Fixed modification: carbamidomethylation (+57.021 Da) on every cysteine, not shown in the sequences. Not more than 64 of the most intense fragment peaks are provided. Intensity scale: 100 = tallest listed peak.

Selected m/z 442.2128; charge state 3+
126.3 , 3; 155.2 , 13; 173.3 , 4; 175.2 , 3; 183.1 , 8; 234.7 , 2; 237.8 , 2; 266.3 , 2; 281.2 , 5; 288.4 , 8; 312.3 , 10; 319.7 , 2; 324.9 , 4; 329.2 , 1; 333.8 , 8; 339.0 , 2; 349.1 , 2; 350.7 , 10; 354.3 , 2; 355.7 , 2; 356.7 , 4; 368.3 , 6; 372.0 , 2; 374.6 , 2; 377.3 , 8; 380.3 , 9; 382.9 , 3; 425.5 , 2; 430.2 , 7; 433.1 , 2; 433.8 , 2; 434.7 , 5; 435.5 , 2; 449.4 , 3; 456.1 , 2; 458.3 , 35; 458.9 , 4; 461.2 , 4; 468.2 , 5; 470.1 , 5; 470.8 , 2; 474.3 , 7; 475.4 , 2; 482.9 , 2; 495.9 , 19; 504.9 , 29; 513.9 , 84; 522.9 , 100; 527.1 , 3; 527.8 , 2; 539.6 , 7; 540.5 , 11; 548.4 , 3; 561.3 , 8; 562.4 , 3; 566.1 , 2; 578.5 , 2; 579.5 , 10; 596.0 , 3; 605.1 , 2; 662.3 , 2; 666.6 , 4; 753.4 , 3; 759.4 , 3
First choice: S[Phospho]LERPTSDALR
Confidence: 99%
Precursor error: -1.4 ppm | Matched intensity: 65% | Bond coverage: 8 of 10 | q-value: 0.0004
Interpreted peaks: 175.2 (y1+), 183.1 (b2-H3PO4+), 234.7 (b4-H3PO4++), 288.4 (y2+), 312.3 (b3-H3PO4+), 333.8 (b6-H3PO4++), 377.3 (b7-H3PO4++), 380.3 (y7++), 382.9 (b6++), 434.7 (b8-H3PO4++), 458.3 (y8++), 468.2 (b4-H3PO4+), 474.3 (y4+), 475.4 (y4+ M+1), 513.9 (y9-H2O++), 522.9 (y9++), 527.1 (b10-H3PO4++), 548.4 (b4-H2O+), 561.3 (y5+), 562.4 (y5+ M+1), 579.5 (y10++), 666.6 (b6-H3PO4+), 753.4 (b7-H3PO4+), 759.4 (y7+)

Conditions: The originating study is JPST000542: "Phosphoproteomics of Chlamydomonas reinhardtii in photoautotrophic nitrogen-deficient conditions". The study asks which phosphorylation events depend on the kinase TAR1 in Chlamydomonas reinhardtii under photoautotrophic nitrogen-deficient conditions with air containing 5% CO2. Wild type, the tar1-1 mutant and a third line (C1, probably a complemented line) were sampled at 0, 0.5 and 6 h, with four replicates each, for phosphoproteomics. Sample conditions: organism: Chlamydomonas reinhardtii; material: cells; medium: photoautotrophic, nitrogen-deficient, air with 5% CO2. Digest: trypsin. Run on LTQ Orbitrap. Fragment m/z values are accurate only to about 0.5.